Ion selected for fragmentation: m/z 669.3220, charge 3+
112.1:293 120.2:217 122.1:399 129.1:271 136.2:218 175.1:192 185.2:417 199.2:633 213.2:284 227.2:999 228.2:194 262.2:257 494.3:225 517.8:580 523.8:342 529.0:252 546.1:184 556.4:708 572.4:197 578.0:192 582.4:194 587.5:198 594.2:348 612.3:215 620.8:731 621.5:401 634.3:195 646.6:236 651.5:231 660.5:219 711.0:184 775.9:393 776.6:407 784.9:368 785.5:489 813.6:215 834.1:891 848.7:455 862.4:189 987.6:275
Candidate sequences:
#1 LLLPGSSPSS[+79.9663]PEDEVKDR, probability 95%
Modified residues: phosphorylation on S10; Monoisotopic mass: 2004.9405 Da; Error: +1.8 ppm; Share of listed intensity explained: 45%; Bonds covered: 8 of 17; From protein: Protein furry homolog (FRY, Q5TBA9)
Assigned peaks: y1 175.1; a2 199.2; b2 227.2; b5 or y8(2+) 494.3; y9-98(2+) 529.0; y15(3+) 556.4; y10-98(2+) 572.4; y9(2+) 578.0; y16(3+) 594.2; y10-18(2+) 612.3; y10(2+) 621.5; y5 646.6; y14(2+) 785.5; y15(2+) 834.1; y8 987.6

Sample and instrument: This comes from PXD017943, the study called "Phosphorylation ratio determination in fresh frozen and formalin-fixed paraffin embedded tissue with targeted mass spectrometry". The sample was obtained from Homo sapiens. Recorded for this sample: material: formalin-fixed paraffin-embedded brain tissue; clinical group: normal brain. These spectra were measured on Orbitrap Fusion Lumos. Expect fragment mass errors of up to 0.5 m/z.